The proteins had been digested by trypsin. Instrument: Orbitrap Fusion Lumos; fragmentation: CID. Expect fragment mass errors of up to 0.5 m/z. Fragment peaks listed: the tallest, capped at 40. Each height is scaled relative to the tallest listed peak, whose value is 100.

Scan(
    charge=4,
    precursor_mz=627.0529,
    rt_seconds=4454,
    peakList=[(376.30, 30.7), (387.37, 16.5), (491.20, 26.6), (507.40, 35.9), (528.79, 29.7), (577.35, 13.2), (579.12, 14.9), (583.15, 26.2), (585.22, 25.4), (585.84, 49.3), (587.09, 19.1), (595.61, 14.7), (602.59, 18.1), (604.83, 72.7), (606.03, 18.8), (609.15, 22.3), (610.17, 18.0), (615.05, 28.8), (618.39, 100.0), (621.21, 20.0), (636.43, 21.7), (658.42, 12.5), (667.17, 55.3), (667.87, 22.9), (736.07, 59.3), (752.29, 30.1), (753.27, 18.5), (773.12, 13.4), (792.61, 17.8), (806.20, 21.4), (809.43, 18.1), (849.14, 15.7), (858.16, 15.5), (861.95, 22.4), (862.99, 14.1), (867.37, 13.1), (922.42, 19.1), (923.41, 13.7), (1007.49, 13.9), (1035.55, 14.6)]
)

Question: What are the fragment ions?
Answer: 376.30 y1 +K(+229.16); 507.40 y2 +M; 636.43 y3 +E; 387.37 y4++ +H; 736.07 y10++; 792.61 y11++ +L; 849.14 y12++ +I; 752.29 b4; 809.43 b5 +G; 922.42 b6 +I; 1035.55 b7 +L; 587.09 b8++ +H; 773.12 b11++ +ENE; 858.16 b13-H2O++; 667.17 y9++ or b15+++; 753.27 b4 13C; 923.41 b6 13C

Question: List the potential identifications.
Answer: (+229.16)-DYEDGILHENETSHEMK(+229.16)
Posterior probability: 0.99
Other candidates: none

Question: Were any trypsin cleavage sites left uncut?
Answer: Missed sites: 0.

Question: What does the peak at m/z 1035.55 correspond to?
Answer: The ion observed at m/z 1035.55 is b7. It represents the first 7 residues (DYEDGIL), charge 1+.

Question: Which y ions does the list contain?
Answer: y1, y2, y3, y4, y10, y11 and y12.